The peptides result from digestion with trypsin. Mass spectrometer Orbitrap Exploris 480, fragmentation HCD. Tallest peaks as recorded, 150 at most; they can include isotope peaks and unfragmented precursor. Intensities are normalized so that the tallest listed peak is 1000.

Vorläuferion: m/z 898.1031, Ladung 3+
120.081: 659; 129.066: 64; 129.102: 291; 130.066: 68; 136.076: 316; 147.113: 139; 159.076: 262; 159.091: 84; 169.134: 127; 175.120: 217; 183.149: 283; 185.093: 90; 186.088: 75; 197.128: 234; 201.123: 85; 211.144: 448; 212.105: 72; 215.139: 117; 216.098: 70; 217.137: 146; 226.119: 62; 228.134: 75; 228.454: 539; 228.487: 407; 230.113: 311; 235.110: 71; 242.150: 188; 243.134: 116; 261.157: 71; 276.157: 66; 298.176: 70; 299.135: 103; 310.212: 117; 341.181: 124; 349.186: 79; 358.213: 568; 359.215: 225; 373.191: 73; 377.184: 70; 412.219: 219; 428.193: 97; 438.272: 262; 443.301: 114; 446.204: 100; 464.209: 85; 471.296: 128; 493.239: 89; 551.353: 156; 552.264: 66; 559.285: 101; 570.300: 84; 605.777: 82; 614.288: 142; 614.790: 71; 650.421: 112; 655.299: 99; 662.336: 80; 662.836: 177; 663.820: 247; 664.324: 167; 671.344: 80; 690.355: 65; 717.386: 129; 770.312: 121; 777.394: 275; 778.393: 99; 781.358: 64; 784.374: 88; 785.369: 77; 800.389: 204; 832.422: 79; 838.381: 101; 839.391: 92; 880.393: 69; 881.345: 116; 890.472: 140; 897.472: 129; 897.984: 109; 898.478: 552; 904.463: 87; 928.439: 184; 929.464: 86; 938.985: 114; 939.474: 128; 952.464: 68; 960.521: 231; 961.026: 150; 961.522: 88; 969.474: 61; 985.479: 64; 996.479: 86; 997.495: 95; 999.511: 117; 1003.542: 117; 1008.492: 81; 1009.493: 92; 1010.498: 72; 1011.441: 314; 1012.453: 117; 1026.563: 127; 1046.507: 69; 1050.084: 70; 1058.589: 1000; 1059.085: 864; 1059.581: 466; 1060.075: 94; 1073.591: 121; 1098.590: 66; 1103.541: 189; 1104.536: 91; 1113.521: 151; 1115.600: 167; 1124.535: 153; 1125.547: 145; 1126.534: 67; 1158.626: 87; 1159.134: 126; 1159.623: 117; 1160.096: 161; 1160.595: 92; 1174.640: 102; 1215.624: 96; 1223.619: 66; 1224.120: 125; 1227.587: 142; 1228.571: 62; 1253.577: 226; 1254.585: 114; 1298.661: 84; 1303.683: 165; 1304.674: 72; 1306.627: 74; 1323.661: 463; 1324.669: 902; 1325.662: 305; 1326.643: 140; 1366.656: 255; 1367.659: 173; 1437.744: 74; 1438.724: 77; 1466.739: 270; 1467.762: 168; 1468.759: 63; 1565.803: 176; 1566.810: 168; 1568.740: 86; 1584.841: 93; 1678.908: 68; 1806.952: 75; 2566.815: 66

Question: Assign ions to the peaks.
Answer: 120.081 is imm. F; 129.102 is y1-H2O; 130.066 is y2-NH3²⁺; 147.113 is y1; 276.157 is y2; 493.239 is b9²⁺; 552.264 is y4; 570.300 is b5; 605.777 is b11-NH3²⁺; 614.288 is b11²⁺; 614.790 is b11²⁺ isotope; 655.299 is b12-NH3²⁺; 663.820 is b12²⁺; 664.324 is b12²⁺ isotope; 671.344 is b6; 770.312 is y6; 800.389 is b7; 832.422 is b15-H2O²⁺; 881.345 is y7-NH3; 928.439 is b8; 985.479 is b9; 1011.441 is y8; 1012.453 is y8 isotope; 1113.521 is b10; 1124.535 is y9; 1125.547 is y9 isotope; 1227.587 is b11; 1253.577 is y10; 1254.585 is y10 isotope; 1326.643 is b12; 1366.656 is y11; 1367.659 is y11 isotope; 1568.740 is b14

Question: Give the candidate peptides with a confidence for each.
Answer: ARDINTEQGQNVLEILQDCFEEK
P(correct): 99%
Probable second peptide in the scan: TGAFSIPVIQIVYETLKDQQEGKK (3+), giving 159.076 is b2; 230.113 is b3; 377.184 is b4; 717.386 is y6; 1073.591 is y9; 1174.640 is y10; 1303.683 is y11; 1678.908 is y14; 1806.952 is y15